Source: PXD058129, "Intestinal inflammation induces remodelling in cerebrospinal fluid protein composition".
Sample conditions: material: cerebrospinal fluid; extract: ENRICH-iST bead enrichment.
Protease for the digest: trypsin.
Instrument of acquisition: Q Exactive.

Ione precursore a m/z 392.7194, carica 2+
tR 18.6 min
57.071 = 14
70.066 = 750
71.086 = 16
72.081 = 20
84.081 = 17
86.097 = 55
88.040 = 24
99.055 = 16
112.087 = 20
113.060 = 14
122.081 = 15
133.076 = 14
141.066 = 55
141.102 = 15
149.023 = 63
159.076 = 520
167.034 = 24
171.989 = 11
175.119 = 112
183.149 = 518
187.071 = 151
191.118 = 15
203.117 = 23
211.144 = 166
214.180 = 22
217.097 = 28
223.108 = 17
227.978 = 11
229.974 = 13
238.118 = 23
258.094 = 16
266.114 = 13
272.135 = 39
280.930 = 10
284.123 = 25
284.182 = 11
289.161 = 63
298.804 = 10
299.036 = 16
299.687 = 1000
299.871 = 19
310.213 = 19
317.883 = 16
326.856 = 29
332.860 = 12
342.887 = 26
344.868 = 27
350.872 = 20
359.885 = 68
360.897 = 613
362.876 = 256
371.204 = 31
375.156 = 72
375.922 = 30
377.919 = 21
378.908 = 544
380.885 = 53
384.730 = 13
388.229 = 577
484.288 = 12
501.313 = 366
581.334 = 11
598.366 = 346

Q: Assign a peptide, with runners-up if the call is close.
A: {"DAPIVNR": "confident"}

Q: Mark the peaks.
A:
299.687,y5++
70.066,P immonium
388.229,y3+
159.076,a2+
183.149,internal-PI-CO
501.313,y4+
598.366,y5+
211.144,internal-PI
187.071,b2+
175.119,y1+
289.161,y2+
86.097,L/I immonium
272.135,y2-NH3+
371.204,y3-NH3+
284.123,b3+
88.040,a1+
72.081,V immonium
112.087,R-NH3 immonium
310.213,internal-PIV
266.114,b3-H2O+
484.288,y4-NH3+
581.334,y5-NH3+

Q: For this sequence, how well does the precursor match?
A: Calculated m/z: 392.7192; error: +0.4 ppm.

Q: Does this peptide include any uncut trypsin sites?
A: Missed cleavages: none.